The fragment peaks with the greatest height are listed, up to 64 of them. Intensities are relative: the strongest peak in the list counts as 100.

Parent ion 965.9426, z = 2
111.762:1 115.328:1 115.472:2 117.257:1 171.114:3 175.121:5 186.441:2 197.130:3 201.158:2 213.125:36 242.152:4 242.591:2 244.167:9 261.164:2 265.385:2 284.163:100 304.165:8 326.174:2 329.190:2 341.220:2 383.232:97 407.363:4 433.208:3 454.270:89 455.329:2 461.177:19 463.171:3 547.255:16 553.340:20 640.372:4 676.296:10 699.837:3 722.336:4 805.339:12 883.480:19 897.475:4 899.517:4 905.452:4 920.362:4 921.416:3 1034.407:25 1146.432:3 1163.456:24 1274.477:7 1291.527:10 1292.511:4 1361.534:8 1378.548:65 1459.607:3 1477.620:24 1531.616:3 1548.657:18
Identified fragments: 175.121 (y1 +R); 304.165 (y2 +E); 433.208 (y3 +E); 547.255 (y4 +N); 676.296 (y5 +E); 805.339 (y6 +E); 920.362 (y7 +D); 1034.407 (y8 +N); 1163.456 (y9 +E); 1378.548 (y11 +SQ); 1477.620 (y12 +V); 1548.657 (y13 +A); 213.125 (b2 +[Acetyl]-AV); 284.163 (b3 +A); 383.232 (b4 +V); 454.270 (b5 +A); 553.340 (b6 +V); 640.372 (b7 +S); 897.475 (b9 +QE); 1146.432 (y9-NH3); 1459.607 (y12-H2O); 1531.616 (y13-NH3); 171.114 (int VA); 242.152 (int AVA); 341.220 (int VAVA)
Suggested sequence: [Acetyl]-AVAVAVSQENDEENEER, high, 99%
Formula: C77H123N23O35
Theoretical neutral mass: 1929.8552 Da
Precursor error: +8.0 ppm
Bond coverage: 15 of 16
Source protein: Peptidylprolyl isomerase domain and WD repeat-containing protein 1 (PPWD1, Q96BP3)
Order not shown by the fragments: A1-V2

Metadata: Sample: Homo sapiens. Peptides were fragmented with HCD.